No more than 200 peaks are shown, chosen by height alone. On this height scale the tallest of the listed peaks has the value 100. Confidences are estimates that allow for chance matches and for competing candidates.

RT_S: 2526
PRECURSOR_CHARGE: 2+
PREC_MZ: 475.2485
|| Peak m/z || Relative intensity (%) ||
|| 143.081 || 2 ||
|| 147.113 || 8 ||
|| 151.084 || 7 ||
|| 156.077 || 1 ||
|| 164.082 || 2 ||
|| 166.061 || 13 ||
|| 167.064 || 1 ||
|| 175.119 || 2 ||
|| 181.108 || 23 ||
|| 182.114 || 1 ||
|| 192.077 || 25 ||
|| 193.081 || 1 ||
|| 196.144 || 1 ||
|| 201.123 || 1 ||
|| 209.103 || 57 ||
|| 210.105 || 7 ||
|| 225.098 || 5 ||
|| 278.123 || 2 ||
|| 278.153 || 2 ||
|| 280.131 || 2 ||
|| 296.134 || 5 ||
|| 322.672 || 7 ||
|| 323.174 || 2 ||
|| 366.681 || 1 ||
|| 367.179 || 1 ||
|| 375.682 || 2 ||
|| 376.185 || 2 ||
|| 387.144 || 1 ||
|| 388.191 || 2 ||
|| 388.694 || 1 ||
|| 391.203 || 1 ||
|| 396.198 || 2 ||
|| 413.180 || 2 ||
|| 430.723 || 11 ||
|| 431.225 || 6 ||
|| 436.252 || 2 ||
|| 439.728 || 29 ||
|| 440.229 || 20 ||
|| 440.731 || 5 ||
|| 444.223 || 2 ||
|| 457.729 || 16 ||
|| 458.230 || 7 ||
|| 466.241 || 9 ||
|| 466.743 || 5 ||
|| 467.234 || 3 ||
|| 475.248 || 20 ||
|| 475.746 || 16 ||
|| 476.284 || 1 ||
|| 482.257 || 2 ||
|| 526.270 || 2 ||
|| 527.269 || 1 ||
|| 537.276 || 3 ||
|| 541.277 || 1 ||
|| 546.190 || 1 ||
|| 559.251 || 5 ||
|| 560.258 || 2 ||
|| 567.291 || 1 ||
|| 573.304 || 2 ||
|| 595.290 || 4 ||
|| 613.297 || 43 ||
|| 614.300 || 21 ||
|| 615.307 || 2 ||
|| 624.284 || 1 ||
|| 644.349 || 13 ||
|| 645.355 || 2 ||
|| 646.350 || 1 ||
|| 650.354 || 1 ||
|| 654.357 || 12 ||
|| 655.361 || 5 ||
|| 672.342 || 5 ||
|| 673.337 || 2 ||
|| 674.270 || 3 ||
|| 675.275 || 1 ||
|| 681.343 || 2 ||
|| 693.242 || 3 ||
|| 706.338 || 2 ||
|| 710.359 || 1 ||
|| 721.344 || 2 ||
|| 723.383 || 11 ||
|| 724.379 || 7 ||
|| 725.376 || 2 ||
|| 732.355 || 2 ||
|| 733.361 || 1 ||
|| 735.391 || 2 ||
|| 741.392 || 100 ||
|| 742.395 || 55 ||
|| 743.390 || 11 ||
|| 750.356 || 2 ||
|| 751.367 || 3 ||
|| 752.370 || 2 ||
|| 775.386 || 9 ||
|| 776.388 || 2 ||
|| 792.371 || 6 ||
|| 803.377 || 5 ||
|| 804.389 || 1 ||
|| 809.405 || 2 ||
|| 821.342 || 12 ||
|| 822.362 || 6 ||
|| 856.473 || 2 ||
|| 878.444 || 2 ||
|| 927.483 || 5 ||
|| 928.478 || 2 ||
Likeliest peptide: AHSEQIHK
Certainty: 70%
Alternative assignments: other (30%)
Assigned peaks: 147.113 [y1]; 181.108 [a2]; 182.114 [a2 M+1]; 209.103 [b2]; 210.105 [b2 M+1]; 225.098 [int HS]; 278.123 [b3-H2O]; 296.134 [b3]; 430.723 [y7-H2O²⁺]; 431.225 [y7-H2O²⁺ M+1]; 439.728 [y7²⁺]; 440.229 [y7²⁺ M+1]; 440.731 [y7²⁺ M+2]; 466.241 [p-H2O²⁺]; 466.743 [p-H2O²⁺ M+1]; 475.248 [p²⁺]; 475.746 [p²⁺ M+1]; 654.357 [y5]; 655.361 [y5 M+1]; 723.383 [y6-H2O]; 724.379 [y6-H2O M+1]; 741.392 [y6]; 742.395 [y6 M+1]; 775.386 [a7]; 776.388 [a7 M+1]; 803.377 [b7]; 878.444 [y7]

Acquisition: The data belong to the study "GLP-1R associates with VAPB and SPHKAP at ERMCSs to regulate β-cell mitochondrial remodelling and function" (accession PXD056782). Organism of origin: Rattus norvegicus. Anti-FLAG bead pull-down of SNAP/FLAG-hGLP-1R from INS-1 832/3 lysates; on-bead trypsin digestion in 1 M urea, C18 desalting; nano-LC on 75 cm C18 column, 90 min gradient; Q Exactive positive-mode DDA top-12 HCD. Sample details: material: beta cell line (insulinoma cells); extract: anti-FLAG co-immunoprecipitate, on-bead tryptic digest. Digested with trypsin. The measurements used Q Exactive as the mass spectrometer and HCD for fragmentation.